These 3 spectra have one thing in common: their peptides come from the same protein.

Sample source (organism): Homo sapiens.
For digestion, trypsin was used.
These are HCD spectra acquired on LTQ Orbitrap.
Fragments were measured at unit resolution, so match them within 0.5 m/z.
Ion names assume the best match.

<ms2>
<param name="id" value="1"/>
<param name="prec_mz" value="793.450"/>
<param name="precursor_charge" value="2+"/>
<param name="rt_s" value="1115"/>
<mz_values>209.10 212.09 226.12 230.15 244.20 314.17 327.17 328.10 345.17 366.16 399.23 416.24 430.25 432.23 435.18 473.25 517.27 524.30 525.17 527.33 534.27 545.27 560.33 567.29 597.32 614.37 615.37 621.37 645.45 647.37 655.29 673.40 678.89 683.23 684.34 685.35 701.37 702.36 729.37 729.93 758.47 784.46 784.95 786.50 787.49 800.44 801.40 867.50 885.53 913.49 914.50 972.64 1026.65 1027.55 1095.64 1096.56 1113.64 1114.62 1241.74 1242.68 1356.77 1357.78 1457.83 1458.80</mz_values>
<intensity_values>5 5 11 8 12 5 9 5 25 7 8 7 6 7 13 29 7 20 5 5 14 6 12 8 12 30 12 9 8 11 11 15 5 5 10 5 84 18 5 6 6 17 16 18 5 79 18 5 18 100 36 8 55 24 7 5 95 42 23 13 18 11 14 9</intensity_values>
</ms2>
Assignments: [(212.09, "b2-H2O"), (230.15, "b2"), (244.20, "y2-H2O"), (327.17, "b3-H2O"), (345.17, "b3"), (399.23, "y4-NH3"), (416.24, "y4"), (473.25, "b4"), (517.27, "y5"), (560.33, "b5"), (597.32, "y6-NH3"), (614.37, "y6"), (615.37, "y6 iso1"), (621.37, "y12^2"), (645.45, "a6"), (655.29, "b6-H2O"), (673.40, "b6"), (678.89, "y13^2"), (683.23, "y7-H2O"), (684.34, "y7-NH3"), (685.35, "y7-NH3 iso1"), (701.37, "y7"), (702.36, "y7 iso1"), (729.37, "y14^2"), (758.47, "a7"), (784.46, "precursor-H2O^2"), (786.50, "b7"), (787.49, "b7 iso1"), (800.44, "y8"), (801.40, "y8 iso1"), (867.50, "b8-H2O"), (885.53, "b8"), (913.49, "y9"), (914.50, "y9 iso1"), (972.64, "b9"), (1026.65, "y10"), (1027.55, "y10 iso1"), (1095.64, "y11-H2O"), (1113.64, "y11"), (1114.62, "y11 iso1"), (1241.74, "y12"), (1242.68, "y12 iso1"), (1356.77, "y13"), (1357.78, "y13 iso1"), (1457.83, "y14"), (1458.80, "y14 iso1")]
Candidate peptides:
  KTDKSILVSPTGPSR, very strong

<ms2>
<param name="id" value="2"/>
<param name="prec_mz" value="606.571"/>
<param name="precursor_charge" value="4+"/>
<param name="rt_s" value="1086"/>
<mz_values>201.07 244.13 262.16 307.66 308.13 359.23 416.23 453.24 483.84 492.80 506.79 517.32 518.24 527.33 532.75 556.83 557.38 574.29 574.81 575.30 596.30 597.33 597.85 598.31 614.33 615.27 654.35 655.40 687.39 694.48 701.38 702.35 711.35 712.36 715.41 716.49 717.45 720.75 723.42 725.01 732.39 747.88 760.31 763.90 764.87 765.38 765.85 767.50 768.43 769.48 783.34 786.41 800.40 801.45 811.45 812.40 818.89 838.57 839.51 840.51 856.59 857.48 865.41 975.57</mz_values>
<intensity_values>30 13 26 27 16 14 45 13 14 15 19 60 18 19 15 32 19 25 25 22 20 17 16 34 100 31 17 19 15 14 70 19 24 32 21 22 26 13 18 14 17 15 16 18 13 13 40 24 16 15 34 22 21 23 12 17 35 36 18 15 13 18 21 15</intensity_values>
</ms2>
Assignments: [(244.13, "b2-H2O or y2-H2O"), (262.16, "y2"), (307.66, "y6^2"), (359.23, "y3"), (416.23, "y4"), (483.84, "b8^2"), (517.32, "y5"), (518.24, "y5 iso1"), (557.38, "y11^2"), (596.30, "y6-H2O"), (614.33, "y6"), (615.27, "y6 iso1"), (701.38, "y7"), (702.35, "y7 iso1"), (800.40, "y8"), (812.40, "b14^2"), (857.48, "y16^2")]
Candidate peptides:
  NM(ox)TAEFKKTDKSILVSPTGPSR, very strong

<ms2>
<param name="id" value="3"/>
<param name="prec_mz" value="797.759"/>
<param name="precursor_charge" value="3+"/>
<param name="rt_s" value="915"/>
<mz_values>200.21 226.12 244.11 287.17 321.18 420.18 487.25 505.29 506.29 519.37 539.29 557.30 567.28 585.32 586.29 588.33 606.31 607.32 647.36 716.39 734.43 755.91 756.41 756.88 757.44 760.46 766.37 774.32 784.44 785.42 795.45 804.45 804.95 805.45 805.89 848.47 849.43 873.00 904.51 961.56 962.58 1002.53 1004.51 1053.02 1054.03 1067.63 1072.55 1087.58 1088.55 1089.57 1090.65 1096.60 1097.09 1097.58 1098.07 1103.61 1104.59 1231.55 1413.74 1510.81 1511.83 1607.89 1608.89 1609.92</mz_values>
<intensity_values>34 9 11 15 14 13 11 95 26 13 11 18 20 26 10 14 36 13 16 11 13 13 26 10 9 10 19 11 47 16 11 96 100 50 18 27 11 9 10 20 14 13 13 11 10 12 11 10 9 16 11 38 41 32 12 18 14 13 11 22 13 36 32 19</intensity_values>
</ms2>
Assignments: [(200.21, "b2"), (287.17, "b3"), (321.18, "y3"), (487.25, "y5-H2O"), (505.29, "y5"), (506.29, "y5 iso1"), (567.28, "b12^2"), (588.33, "y6-H2O"), (606.31, "y6"), (607.32, "y6 iso1"), (647.36, "b7"), (734.43, "y7"), (755.91, "y15^2"), (766.37, "b8-H2O"), (774.32, "y23^3"), (784.44, "b8"), (785.42, "b8 iso1"), (795.45, "y16-H2O^2"), (804.45, "y16^2"), (848.47, "y8"), (849.43, "y8 iso1"), (873.00, "y17^2"), (961.56, "y9"), (962.58, "y9 iso1"), (1053.02, "y21^2"), (1072.55, "y10-NH3"), (1087.58, "y22-H2O^2"), (1089.57, "y10"), (1090.65, "y10 iso1"), (1096.60, "y22^2"), (1413.74, "y14 or b15-NH3"), (1510.81, "y15"), (1511.83, "y15 iso1"), (1607.89, "y16"), (1608.89, "y16 iso1")]
Candidate peptides:
  AKSSTATHPPGPAVQLNKTPSSSK, very strong

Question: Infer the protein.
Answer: Ribosomal RNA processing protein 1 homolog B (RRP1B, Q14684).

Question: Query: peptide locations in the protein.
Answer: AKSSTATHPPGPAVQLNKTPSSSK (659-682), NMTAEFKKTDKSILVSPTGPSR (691-712), KTDKSILVSPTGPSR (698-712).

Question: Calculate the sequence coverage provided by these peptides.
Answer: Coverage = 46/758 residues = 6%.